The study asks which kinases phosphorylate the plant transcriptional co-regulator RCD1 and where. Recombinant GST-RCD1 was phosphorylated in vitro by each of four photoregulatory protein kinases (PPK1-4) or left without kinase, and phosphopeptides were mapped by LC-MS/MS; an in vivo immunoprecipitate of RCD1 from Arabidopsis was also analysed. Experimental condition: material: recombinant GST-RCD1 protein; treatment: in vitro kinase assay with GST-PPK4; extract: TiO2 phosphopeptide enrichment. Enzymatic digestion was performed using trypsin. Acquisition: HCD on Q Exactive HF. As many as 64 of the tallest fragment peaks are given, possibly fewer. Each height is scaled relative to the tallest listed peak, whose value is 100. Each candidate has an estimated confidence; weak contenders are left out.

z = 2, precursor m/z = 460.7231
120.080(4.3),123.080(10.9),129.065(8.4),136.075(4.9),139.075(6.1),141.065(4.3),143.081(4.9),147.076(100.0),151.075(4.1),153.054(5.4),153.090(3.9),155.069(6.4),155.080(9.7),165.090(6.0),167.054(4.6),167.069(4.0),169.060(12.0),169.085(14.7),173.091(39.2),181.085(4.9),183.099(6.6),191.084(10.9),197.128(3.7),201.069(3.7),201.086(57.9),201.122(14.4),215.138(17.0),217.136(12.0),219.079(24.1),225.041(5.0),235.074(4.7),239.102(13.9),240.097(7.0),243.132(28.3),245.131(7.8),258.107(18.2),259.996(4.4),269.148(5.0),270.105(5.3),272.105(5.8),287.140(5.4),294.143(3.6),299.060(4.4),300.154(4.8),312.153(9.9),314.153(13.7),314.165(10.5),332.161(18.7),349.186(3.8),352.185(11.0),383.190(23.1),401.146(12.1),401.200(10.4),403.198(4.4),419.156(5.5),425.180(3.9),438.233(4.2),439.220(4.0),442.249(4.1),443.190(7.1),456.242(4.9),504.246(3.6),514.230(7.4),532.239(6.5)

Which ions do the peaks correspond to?
147.076 = y2 +GA | 201.086 = b2 +AE | 314.165 = b3 +I | 401.200 = b4 +S | 532.239 = b5 +M | 129.065 = y2-H2O | 258.107 = y3-H2O | 383.190 = b4-H2O | 514.230 = b5-H2O | 173.091 = a2 | 504.246 = a5 | 300.154 = LEG internal | 314.153 = ISM-H2O internal | 332.161 = ISM internal

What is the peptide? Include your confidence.
AEISMLEGA
Estimated confidence: very strong